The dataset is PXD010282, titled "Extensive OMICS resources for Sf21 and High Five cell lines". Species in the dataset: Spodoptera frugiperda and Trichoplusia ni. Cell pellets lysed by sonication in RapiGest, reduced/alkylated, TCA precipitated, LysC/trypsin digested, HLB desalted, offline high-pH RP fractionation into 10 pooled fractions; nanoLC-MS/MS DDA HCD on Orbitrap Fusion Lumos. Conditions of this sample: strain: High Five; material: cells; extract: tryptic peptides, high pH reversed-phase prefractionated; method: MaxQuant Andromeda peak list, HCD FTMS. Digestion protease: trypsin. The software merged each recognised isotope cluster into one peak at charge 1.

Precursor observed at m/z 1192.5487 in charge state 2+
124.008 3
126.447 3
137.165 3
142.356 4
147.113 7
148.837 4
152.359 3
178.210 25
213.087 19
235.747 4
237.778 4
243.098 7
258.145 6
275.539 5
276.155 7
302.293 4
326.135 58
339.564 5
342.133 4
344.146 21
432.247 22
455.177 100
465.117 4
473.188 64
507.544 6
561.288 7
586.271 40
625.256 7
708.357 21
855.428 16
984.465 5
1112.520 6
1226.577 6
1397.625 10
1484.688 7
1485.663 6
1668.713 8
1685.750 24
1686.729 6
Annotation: 147.11: y1, 243.10: b2, 258.15: y2-H2O, 276.16: y2, 326.14: b3-H2O, 344.15: b3, 432.25: y4, 455.18: b4-H2O, 473.19: b4, 561.29: y5, 586.27: b5, 708.36: y6, 855.43: y7, 1112.52: y9, 1226.58: y10, 1397.63: y12, 1484.69: y13, 1668.71: y15-NH3, 1685.75: y15
Candidate: (ac)-AETEIISNSGNNEQFFEGVEK (prob. 0.99)
Mods: acetylation on the N-terminus
Elemental formula: C102H154N26O40
Calculated mass: 2383.0816 Da
Mass error: +0.5 ppm
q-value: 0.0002
From protein: S-adenosylmethionine decarboxylase proenzyme (LOC113503990, A0A7E5WP75)
Residues: 2-22
Organism: Trichoplusia ni
Measured neutral mass: 2383.083 Da
Order not fixed by the main ion series: A1-E2, S7-N8, G10-N11, E13-Q14, G18-V19